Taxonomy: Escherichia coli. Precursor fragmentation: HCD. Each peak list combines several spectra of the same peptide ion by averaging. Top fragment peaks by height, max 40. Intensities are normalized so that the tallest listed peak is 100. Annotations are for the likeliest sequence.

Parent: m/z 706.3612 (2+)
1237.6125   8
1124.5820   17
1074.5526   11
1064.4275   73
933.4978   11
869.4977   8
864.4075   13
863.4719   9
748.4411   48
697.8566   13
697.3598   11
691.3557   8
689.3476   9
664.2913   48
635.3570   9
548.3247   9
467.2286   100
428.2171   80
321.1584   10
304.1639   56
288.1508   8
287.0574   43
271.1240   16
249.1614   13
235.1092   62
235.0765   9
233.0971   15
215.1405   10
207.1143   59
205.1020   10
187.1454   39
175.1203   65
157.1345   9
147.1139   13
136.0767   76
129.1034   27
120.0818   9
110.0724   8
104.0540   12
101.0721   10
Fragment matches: 136.08 immonium Y, 175.12 y1, 748.44 y6, 664.29 b5, 1124.58 y9, 271.12 b2-NH3, 864.41 b7, 697.86 prec-NH3(2+), 104.05 immonium M, 697.36 prec-H2O(2+), 1074.55 b9, 321.16 y2-NH3, 120.08 immonium F, 548.32 y4, 635.36 y5, 863.47 y7, 1237.61 b10, 288.15 b2
Suggested sequence: MRNFDLSPLYR
P(correct): 99%
Also possible: n/a
PTMs: none
Calculated monoisotopic mass: 1410.7078 Da
Intensity explained: 37%
Source protein: Small heat shock protein IbpA (ibpA, P0C054)
Location: 1-11
Taxon: Escherichia coli